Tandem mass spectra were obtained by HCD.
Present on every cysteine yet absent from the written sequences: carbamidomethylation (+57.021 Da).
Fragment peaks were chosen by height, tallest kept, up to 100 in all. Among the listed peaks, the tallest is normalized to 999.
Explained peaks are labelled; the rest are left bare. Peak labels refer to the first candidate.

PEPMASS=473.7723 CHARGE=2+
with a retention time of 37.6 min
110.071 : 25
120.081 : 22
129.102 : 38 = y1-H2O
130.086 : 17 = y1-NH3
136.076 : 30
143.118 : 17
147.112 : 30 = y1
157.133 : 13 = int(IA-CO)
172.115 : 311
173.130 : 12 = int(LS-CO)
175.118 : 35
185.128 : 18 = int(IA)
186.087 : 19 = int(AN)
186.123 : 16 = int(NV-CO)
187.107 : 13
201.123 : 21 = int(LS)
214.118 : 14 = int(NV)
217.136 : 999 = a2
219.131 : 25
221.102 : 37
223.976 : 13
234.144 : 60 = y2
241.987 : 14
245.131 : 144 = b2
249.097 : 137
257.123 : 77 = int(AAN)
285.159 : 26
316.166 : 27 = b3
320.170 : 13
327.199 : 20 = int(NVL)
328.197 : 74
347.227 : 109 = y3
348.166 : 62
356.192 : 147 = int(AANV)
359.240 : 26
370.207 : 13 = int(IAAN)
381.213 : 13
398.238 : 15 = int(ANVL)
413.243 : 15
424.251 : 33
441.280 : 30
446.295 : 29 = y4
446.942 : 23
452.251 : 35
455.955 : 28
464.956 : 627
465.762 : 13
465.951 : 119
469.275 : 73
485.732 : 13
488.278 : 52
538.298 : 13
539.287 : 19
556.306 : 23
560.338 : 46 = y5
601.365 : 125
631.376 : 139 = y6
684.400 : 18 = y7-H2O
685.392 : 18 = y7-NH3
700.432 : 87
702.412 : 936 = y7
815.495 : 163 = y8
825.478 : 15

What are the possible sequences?
1. MIAANVLSK	high, 99%

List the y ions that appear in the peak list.
y1, y2, y3, y4, y5, y6, y7 and y8.

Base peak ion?
The peak at m/z 217.136 is assigned to a2, which represents the first 2 residues (MI), charge 1+, minus CO.